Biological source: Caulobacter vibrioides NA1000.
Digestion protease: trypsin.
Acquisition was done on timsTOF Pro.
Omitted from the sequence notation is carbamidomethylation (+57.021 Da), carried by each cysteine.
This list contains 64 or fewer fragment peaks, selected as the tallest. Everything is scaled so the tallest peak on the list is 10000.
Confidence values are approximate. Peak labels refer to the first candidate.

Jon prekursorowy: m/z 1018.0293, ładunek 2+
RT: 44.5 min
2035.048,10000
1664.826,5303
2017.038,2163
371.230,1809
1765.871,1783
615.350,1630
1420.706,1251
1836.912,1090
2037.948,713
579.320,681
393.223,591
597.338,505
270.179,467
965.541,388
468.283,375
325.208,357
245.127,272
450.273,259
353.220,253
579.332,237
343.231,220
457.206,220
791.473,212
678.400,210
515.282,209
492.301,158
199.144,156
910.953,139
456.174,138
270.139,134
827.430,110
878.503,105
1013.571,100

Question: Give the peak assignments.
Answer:
ion	m/z
b2	199.144
PF internal	245.127
b3	270.179
a4	343.231
b4-H2O	353.220
b4	371.230
y3	393.223
b5-H2O	450.273
PDQD internal	456.174
PFPD internal	457.206
b5	468.283
y4	492.301
y5	579.320
b6-H2O	597.338
b6	615.350
y6	678.400
y7	791.473
b8	827.430
y8	878.503
y9	965.541
y13	1420.706
y15	1664.826
y16	1765.871
y17	1836.912
precursor	2035.048

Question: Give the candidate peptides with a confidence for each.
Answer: VVATPFPDQDSSLVSVFAR
Match confidence: 99%

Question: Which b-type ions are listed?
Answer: b2, b3, b4, b5, b6 and b8.